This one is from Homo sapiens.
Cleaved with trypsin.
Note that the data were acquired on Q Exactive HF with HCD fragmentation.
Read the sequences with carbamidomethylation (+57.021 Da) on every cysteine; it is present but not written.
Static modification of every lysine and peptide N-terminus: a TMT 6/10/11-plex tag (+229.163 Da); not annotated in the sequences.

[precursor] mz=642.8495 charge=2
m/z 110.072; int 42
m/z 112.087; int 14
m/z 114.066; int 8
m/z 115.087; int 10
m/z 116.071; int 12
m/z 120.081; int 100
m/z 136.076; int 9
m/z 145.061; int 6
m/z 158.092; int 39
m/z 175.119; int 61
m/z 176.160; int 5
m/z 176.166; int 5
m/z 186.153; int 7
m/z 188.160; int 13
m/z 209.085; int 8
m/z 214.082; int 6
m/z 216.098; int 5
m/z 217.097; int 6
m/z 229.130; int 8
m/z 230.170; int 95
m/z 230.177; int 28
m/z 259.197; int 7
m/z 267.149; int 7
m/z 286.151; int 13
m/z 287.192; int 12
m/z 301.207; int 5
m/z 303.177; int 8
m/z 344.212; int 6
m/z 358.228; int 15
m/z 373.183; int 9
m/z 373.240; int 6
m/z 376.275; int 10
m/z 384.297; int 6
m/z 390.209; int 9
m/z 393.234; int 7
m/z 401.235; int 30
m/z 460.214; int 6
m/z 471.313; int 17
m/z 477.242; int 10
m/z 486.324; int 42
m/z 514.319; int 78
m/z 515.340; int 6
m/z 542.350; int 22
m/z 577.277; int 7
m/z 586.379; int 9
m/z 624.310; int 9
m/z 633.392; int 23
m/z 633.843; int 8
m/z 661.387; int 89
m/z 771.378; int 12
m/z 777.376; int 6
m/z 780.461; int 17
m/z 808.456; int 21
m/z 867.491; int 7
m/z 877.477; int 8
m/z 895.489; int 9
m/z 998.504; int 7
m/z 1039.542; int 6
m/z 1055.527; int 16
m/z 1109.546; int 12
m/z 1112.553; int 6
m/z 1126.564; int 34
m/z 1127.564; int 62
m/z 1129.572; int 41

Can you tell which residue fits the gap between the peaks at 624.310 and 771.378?
The residue mass of phenylalanine (F) is 147.068, which matches the gap of 147.068.

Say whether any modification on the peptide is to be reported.
No.

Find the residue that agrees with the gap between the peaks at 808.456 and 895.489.
The gap equals 87.033 and corresponds to serine (S), which has a residue mass of 87.032.

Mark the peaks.
y1: 175.119
y3: 303.177
y4: 390.209
y5: 477.242
y6: 624.310
y7: 771.378
y10: 998.504
b1: 287.192
b2: 344.212
b3: 401.235
b4: 514.319
b5: 661.387
b6: 808.456
b7: 895.489
b9: 1039.542
y1-17: 158.092
y2-17: 229.130
y3-17: 286.151
y4-17: 373.183
y5-17: 460.214
b7-18: 877.477
a1: 259.197
a3: 373.240
a4: 486.324
a5: 633.392
a6: 780.461
a7: 867.491
precursor-18^2+: 633.843
internal SG: 145.061
internal SGA: 216.098
immonium R-17: 112.087
immonium F: 120.081
tag ion: 230.170

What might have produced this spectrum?
1. GGGIFFSSGAR: 99%

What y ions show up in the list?
y1, y3, y4, y5, y6, y7 and y10.